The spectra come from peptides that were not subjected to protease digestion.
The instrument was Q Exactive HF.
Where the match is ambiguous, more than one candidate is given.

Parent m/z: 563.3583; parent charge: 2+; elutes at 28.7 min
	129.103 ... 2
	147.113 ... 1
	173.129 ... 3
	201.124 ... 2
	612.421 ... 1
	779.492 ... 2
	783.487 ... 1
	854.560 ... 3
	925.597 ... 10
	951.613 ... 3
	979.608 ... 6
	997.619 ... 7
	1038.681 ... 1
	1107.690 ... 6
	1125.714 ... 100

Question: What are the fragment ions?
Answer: 147.113 is y1, 612.421 is y5, 854.560 is y7, 925.597 is y8, 1038.681 is y9, 201.124 is b2, 783.487 is b7, 979.608 is b9, 129.103 is y1-H2O, 173.129 is a2, 951.613 is a9, 1125.714 is prec

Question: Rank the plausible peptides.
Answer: {"SLANKRLPVK": "99%"}